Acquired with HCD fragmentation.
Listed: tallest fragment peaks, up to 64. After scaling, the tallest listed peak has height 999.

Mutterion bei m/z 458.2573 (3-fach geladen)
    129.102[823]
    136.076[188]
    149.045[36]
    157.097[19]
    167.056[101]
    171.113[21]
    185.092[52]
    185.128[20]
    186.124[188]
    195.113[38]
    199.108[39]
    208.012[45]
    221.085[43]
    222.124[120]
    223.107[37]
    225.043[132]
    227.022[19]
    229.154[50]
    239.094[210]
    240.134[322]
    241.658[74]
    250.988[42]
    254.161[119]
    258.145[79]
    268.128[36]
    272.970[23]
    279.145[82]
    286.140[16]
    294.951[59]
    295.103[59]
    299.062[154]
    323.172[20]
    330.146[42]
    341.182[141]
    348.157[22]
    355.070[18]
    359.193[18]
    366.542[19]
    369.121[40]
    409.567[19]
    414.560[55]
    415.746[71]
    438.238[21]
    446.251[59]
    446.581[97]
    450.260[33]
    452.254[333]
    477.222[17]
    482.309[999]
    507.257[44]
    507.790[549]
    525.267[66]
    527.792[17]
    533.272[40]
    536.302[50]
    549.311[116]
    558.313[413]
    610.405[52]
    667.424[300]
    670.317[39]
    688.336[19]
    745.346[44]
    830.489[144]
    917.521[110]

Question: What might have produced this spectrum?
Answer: EKTPSYGKPRPL
How sure: 99%

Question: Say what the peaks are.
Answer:
136.076,immonium Y
157.097,internal-PS-CO
171.113,internal-TP-CO
185.092,internal-PS
186.124,internal-GK
199.108,internal-TP
229.154,y2
240.134,b2-H2O
241.658,y4²⁺
254.161,internal-PR
258.145,b2
268.128,internal-TPS-H2O
286.140,internal-TPS
330.146,internal-PSY-H2O
341.182,b3-H2O
348.157,internal-PSY
359.193,b3
415.746,y7²⁺
438.238,b4-H2O
450.260,y8-H2O²⁺
452.254,prec-H2O³⁺
482.309,y4
507.790,y9²⁺
525.267,b5-H2O
533.272,internal-PSYGK
549.311,y10-H2O²⁺
558.313,y10²⁺
610.405,y5
667.424,y6
688.336,b6-H2O
745.346,b7-H2O
830.489,y7
917.521,y8

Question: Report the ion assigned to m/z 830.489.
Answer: That peak, m/z 830.489, is y7: the last 7 residues (YGKPRPL), charge 1+.

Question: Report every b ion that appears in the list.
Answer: b2 and b3.

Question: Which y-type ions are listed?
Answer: y2, y4, y5, y6, y7, y8, y9 and y10.

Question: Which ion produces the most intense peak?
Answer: m/z: 482.309 | Ion: y4 | Description: the last 4 residues (PRPL), charge 1+